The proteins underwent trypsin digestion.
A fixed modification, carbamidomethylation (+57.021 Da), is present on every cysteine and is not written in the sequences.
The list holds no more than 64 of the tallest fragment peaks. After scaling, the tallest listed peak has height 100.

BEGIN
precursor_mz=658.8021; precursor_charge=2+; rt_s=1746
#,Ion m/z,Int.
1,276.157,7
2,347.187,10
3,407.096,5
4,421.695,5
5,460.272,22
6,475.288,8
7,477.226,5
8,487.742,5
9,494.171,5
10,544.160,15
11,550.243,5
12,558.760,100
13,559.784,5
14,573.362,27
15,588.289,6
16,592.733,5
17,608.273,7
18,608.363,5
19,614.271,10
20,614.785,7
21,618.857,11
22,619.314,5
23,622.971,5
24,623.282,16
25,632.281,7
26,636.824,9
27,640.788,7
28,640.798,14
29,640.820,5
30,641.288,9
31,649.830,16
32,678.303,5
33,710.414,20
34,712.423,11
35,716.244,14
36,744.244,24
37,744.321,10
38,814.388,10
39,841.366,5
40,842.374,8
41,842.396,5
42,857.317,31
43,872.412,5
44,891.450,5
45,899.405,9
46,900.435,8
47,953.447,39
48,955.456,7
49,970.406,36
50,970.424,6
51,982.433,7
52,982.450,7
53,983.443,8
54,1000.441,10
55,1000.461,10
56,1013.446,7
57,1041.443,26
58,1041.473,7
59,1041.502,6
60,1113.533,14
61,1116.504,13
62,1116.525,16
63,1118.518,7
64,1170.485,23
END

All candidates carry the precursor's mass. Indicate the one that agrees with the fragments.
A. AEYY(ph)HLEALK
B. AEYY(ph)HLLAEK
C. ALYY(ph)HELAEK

B, that is, AEYY(ph)HLLAEK.

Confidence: confident, 98%
Peak annotations: 276.157 -> y2, 347.187 -> y3, 460.272 -> y4, 477.226 -> y7^2, 544.160 -> int YY(ph)H, 550.243 -> y8-17^2, 558.760 -> y8^2, 573.362 -> y5, 614.271 -> y9-18^2, 623.282 -> y9^2, 710.414 -> y6, 716.244 -> a5, 744.244 -> b5, 857.317 -> b6, 953.447 -> y7, 970.406 -> b7, 1013.446 -> a8, 1041.443 -> b8, 1116.504 -> y8, 1170.485 -> b9